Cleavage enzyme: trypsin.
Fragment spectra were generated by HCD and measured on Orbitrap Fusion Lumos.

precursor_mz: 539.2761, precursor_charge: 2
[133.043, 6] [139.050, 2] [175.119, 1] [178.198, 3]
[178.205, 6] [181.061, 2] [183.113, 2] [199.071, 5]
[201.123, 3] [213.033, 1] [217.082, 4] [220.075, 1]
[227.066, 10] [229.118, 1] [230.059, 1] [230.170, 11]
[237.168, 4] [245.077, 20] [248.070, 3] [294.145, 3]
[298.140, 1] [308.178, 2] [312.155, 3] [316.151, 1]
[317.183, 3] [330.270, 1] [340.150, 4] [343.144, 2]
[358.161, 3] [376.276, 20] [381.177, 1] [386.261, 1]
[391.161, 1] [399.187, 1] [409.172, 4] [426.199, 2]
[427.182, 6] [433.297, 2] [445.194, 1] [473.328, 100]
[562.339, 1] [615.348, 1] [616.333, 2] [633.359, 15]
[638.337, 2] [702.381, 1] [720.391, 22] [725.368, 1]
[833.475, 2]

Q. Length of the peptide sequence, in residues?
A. Residues: 7.

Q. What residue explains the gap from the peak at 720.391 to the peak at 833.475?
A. Spacing 113.084 -> leucine or isoleucine (L/I), residue mass 113.084.

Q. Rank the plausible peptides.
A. EDLSC(cam)PK(tmt)
How sure: confident

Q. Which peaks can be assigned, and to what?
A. 376.28 is y1, 473.33 is y2, 633.36 is y3, 720.39 is y4, 833.48 is y5, 245.08 is b2, 358.16 is b3, 445.19 is b4, 615.35 is y3-H2O, 616.33 is y3-NH3, 702.38 is y4-H2O, 227.07 is b2-H2O, 340.15 is b3-H2O, 427.18 is b4-H2O, 217.08 is a2, 183.11 is LS-H2O internal, 201.12 is LS internal, 220.08 is SC(cam)-CO internal, 229.12 is DL internal, 230.06 is SC(cam)-H2O internal, 248.07 is SC(cam) internal, 298.14 is DLS-H2O internal, 316.15 is DLS internal, 133.04 is immonium C(cam), 230.17 is tag ion

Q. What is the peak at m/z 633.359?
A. Ion: y3. m/z: 633.359. Corresponds to the last 3 residues (CPK), charge 1+.

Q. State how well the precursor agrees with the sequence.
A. By calculation the m/z is 539.2760, which means an error of +0.1 ppm.

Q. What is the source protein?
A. Complement C4-A (C4a, A0AAQ4VMX2), residues 663 to 669 (other genes whose proteins hold it: 6).

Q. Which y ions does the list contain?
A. y1, y2, y3, y4 and y5.